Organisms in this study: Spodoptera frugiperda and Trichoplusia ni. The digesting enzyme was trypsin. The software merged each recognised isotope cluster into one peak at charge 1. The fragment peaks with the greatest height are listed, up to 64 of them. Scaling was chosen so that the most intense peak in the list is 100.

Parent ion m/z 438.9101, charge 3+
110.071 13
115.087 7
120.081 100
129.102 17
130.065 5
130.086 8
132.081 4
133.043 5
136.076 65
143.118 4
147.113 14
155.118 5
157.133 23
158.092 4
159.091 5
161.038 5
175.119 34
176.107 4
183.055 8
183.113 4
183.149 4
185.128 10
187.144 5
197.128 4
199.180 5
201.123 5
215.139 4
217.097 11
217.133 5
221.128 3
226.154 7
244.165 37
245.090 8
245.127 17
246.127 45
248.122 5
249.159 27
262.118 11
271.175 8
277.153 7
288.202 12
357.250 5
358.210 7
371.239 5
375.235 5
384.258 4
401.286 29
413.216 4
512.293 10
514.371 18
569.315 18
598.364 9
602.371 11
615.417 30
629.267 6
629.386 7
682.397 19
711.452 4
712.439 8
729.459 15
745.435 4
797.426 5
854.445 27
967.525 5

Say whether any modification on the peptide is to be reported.
Modifications to report: none.

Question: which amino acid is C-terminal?
R, arginine.

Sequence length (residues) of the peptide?
12 amino acid residues.

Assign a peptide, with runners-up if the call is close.
YLALGDLGHVTR (99%)

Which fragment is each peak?
136.076 (imm. Y) | 175.119 (y1) | 249.159 (a2) | 854.445 (y8) | 682.397 (y6) | 569.315 (y5) | 110.071 (imm. H) | 512.293 (y4) | 277.153 (b2) | 358.210 (y3-17) | 967.525 (y9) | 375.235 (y3) | 797.426 (y7) | 158.092 (y1-17)

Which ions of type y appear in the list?
y1, y3, y4, y5, y6, y7, y8 and y9.

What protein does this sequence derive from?
RNA helicase aquarius (LOC118275815, A0A9R0EUE9, Spodoptera frugiperda), residues 1146 to 1157 (other genes whose proteins hold it: 2).

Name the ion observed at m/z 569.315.
Peak m/z 569.315 -> y5: the last 5 residues (GHVTR), charge 1+.